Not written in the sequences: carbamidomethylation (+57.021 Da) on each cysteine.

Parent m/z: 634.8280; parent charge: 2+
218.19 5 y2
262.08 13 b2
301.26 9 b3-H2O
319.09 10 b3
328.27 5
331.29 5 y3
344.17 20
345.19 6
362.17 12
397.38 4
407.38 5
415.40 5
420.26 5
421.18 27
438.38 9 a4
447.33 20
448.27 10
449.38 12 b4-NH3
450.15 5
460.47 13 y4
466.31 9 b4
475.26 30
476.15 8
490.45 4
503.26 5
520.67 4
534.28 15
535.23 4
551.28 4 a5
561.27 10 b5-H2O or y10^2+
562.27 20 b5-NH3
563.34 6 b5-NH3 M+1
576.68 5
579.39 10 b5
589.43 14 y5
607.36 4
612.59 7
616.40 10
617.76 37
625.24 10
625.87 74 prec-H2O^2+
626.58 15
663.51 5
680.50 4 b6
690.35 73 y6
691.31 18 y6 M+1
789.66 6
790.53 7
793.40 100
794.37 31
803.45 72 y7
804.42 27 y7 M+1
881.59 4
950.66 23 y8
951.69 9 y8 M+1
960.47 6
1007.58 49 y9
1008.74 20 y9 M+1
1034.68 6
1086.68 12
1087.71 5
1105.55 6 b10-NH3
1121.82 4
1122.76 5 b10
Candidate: FNGFITEELAK - near certain, 99%
Mods: none; Formula: C59H89N13O18; Monoisotopic mass: 1267.6449 Da; Intensity explained: 53%; Cleavages seen: 9 of 10; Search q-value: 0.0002; Protein's organism: Myxococcus xanthus; Neutral mass: 1267.641 Da; Order taken from the database: F1-N2

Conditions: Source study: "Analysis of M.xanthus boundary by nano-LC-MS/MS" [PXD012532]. Species: Myxococcus xanthus DK 1622. Recorded for this sample: strain: DK1622; material: colony cells from interaction zone; medium: CTT agar (1.5%); pairing: wild type with wild type (non-boundary); genotype: wild type. Digestion protease: trypsin. How were the spectra acquired? On LTQ Orbitrap Velos, using CID. The fragment scans are low resolution (about ±0.5 m/z).